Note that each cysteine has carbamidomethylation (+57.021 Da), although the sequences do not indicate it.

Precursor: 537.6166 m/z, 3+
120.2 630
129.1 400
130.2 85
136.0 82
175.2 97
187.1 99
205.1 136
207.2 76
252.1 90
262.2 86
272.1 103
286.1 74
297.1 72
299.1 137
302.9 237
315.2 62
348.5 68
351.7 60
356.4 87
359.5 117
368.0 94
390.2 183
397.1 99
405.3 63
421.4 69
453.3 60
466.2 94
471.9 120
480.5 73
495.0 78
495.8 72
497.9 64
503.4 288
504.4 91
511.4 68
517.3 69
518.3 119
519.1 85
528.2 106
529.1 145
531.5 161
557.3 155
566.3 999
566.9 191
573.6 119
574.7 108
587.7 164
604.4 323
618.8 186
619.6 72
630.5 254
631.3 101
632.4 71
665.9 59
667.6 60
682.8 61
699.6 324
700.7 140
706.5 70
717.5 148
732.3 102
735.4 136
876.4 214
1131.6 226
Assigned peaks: y1 at 175.2, y3 at 390.2, y4 at 503.4, y5 at 604.4, y5++ at 302.9, y6 at 735.4, y10 at 1131.6, y10++ at 566.3, y11++ at 630.5, y13++ at 732.3, b2 at 205.1, b8 at 876.4, y2-NH3 at 286.1, y10-H2O++ at 557.3, b2-H2O at 187.1, F immonium at 120.2
Hits:
1. FGFKPPSDMTISKR: 0.99
Matched intensity: 45%; Bond coverage: 9 of 13; Neutral mass: 1609.828 Da

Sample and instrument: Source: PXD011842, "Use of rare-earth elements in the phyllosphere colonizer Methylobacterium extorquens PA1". Organism(s): Methylorubrum extorquens PA1. Experimental condition: strain: PA1; material: bacterial cells; setting: in planta (Arabidopsis thaliana phyllosphere). Digestion protease: trypsin. MS instrument: Orbitrap Fusion | fragmentation: HCD. MS2 resolution: low (0.5 m/z tolerance).